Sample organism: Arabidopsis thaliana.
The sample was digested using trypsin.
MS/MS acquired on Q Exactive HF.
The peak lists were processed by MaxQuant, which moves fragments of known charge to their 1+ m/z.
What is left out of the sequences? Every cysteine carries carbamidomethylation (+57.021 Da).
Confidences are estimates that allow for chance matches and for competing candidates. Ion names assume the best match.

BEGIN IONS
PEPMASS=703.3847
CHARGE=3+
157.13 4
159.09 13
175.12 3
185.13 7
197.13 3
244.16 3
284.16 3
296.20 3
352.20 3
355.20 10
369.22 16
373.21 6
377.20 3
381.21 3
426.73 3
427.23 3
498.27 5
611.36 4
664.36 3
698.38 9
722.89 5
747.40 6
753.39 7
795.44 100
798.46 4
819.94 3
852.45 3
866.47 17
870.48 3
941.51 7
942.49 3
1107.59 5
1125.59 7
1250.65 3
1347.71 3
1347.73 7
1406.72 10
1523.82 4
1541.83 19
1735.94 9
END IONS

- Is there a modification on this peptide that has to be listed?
  The answer is no.

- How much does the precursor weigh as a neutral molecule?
  With 1.00728 as the proton mass, (m/z − 1.00728) × 3 = 2107.132 Da.

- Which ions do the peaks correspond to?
  175.12 y1 | 369.22 y3 | 498.27 y4 | 611.36 y5 | 698.38 y6 | 795.44 y7 | 866.47 y8 | 1347.73 y13 | 722.89 y14 2+ | 1541.83 y15 | 819.94 y16 2+ | 1735.94 y17 | 185.13 b2 | 373.21 b4 | 664.36 b7 | 352.20 y3-NH3 | 1523.82 y15-H2O | 355.20 b4-H2O | 1125.59 b12-H2O | 157.13 a2 | 244.16 a3

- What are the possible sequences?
  LASTPPPPPPTSVAPSLEPPR (confidence 99%)